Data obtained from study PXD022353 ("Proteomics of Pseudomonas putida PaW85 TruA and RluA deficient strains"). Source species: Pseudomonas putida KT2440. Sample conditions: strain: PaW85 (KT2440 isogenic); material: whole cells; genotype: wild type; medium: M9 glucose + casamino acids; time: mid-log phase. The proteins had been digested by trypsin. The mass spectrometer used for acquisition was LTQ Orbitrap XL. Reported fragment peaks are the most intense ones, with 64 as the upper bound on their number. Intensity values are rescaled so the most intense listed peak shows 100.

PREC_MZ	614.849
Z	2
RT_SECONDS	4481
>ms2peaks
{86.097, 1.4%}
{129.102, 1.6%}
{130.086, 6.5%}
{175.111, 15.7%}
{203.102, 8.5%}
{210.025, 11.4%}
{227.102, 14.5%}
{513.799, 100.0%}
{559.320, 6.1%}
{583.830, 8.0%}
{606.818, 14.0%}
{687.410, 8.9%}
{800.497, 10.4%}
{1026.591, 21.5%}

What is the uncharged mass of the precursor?
A neutral mass of 1227.683 Da follows from (m/z − 1.00728) × 2.

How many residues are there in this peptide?
Number of residues: 11.

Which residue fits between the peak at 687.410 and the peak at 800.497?
Difference 113.087, in line with leucine or isoleucine (L/I) (residue mass 113.084).

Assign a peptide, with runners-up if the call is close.
TTPEIKVEGVR, probable, 90%

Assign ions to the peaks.
y9++: 513.799
y9: 1026.591
int. PE: 227.102
y7: 800.497
y6: 687.410
b2: 203.102
y5: 559.320
imm L/I: 86.097

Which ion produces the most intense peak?
The ion observed at m/z 513.799 is y9++. It represents the last 9 residues (PEIKVEGVR), charge 2+.

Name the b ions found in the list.
b2.

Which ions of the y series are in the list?
y5, y6, y7 and y9.

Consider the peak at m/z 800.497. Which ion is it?
The peak at m/z 800.497 belongs to y7, i.e. the last 7 residues (IKVEGVR), charge 1+.